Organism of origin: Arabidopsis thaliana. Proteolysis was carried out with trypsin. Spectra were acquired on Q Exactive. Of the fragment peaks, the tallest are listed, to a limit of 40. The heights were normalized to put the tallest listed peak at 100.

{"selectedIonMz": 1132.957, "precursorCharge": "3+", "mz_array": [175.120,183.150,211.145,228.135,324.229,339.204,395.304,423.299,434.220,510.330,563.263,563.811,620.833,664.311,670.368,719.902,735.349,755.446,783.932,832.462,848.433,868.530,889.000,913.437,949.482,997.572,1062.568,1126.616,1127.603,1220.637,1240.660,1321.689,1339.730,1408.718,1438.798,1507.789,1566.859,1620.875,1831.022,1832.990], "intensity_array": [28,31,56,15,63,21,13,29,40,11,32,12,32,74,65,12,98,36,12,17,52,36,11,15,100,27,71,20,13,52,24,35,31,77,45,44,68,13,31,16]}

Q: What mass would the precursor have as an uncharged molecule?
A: By the relation M = (m/z − 1.00728) × 3, M is 3395.849 Da.

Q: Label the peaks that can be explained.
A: {"y1": 175.120, "y3": 434.220, "y4": 563.263, "y5": 664.311, "y6": 735.349, "y7": 848.433, "y8": 949.482, "y9": 1062.568, "y11": 1220.637, "y12": 1321.689, "y13": 1408.718, "y14": 1507.789, "y15": 1620.875, "y17": 1831.022, "b7": 755.446, "b8": 868.530, "b9": 997.572, "b10": 1126.616, "b10(2+)": 563.811, "b11": 1240.660, "b11(2+)": 620.833, "b12": 1339.730, "b12(2+)": 670.368, "b13": 1438.798, "b13(2+)": 719.902, "b14": 1566.859, "b14(2+)": 783.932, "b15(2+)": 832.462, "b16(2+)": 889.000, "internal-PL-28": 183.150, "internal-PL": 211.145, "internal-NI": 228.135, "internal-PLL": 324.229, "internal-QPL": 339.204, "internal-PLLV": 423.299, "internal-PLLVS": 510.330}

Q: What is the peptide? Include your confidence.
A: KGQITNILEENVVQPLLVSTSAITLATEC(cam)VR (prob. 99%)

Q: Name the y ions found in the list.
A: y1, y3, y4, y5, y6, y7, y8, y9, y11, y12, y13, y14, y15 and y17.

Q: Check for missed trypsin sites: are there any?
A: 1 missed: after K1.